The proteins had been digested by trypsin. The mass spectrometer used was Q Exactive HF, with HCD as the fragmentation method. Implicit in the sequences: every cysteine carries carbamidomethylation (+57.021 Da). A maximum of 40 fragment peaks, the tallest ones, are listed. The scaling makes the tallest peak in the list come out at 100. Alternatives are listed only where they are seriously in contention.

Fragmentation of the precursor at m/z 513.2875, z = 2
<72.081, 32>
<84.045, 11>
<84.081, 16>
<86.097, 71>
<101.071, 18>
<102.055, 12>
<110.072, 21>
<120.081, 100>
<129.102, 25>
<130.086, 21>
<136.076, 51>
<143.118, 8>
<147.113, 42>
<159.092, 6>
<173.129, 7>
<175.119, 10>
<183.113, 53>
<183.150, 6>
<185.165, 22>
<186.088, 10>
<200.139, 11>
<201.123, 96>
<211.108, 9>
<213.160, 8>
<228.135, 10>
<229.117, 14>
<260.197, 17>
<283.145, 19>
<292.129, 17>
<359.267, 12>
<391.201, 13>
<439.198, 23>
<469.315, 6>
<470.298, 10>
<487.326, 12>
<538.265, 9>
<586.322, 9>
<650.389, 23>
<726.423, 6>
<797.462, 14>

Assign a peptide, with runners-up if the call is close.
EVFYQVIK - very strong, 99%

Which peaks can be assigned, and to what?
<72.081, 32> imm. V
<84.045, 11> imm. E-H2O
<84.081, 16> imm. K-NH3
<86.097, 71> imm. L/I
<101.071, 18> imm. Q
<102.055, 12> a1+
<110.072, 21> ?
<120.081, 100> imm. F
<129.102, 25> y1-H2O+
<130.086, 21> y1-NH3+
<136.076, 51> imm. Y
<143.118, 8> ?
<147.113, 42> y1+
<159.092, 6> ?
<173.129, 7> ?
<175.119, 10> ?
<183.113, 53> ?
<183.150, 6> ?
<185.165, 22> internal VI-CO
<186.088, 10> ?
<200.139, 11> internal QV-CO
<201.123, 96> a2+
<211.108, 9> b2-H2O+
<213.160, 8> internal VI
<228.135, 10> internal QV
<229.117, 14> b2+
<260.197, 17> y2+
<283.145, 19> ?
<292.129, 17> internal YQ
<359.267, 12> y3+
<391.201, 13> internal YQV
<439.198, 23> internal FYQ
<469.315, 6> y4-H2O+
<470.298, 10> y4-NH3+
<487.326, 12> y4+
<538.265, 9> internal VFYQ
<586.322, 9> ?
<650.389, 23> y5+
<726.423, 6> ?
<797.462, 14> y6+

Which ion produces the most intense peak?
m/z 120.081 represents imm. F, namely the immonium ion of phenylalanine.

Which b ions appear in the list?
b2.